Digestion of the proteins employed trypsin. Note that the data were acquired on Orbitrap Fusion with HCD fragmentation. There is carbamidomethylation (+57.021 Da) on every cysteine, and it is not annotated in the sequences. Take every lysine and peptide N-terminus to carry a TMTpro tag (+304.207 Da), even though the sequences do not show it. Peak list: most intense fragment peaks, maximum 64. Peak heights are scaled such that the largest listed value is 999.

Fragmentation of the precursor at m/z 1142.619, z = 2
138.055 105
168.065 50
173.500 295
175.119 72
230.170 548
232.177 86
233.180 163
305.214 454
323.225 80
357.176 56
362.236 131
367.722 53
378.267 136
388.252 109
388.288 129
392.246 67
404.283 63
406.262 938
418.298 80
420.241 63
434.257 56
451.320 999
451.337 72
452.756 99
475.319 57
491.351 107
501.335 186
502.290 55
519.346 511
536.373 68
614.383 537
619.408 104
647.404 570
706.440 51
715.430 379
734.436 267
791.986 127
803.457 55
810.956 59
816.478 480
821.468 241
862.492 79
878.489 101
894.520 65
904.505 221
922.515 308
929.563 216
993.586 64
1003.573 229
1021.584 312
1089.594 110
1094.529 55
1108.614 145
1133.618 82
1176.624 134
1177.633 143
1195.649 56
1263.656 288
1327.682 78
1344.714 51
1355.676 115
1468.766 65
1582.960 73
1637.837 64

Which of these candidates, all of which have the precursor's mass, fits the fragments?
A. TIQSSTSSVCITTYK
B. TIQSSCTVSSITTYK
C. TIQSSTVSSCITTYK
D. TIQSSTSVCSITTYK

The answer is TIQSSTVSSCITTYK, option C. b and y ions matched in the spectrum: 16 for A, 13 for B, 20 for C and 16 for D.

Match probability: 99%
Peak assignments: y1 451.320, y2 614.383, y3 715.430, y4 816.478, y5 929.563, y6 1089.594, y7 1176.624, y8 1263.656, y12 1637.837, b1 406.262, b2 519.346, b3 647.404, b4 734.436, b5 821.468, b6 922.515, b7 1021.584, b8 1108.614, b9 1195.649, b10 1355.676, b11 1468.766, y9-H2O 1344.714, b2-H2O 501.335, b5-H2O 803.457, b6-H2O 904.505, b7-H2O 1003.573, b9-H2O 1177.633, a1 378.267, a2 491.351, a3 619.408, a4 706.440, a6 894.520, a7 993.586, a10 1327.682, parent-H2O++ 1133.618, whole tag 305.214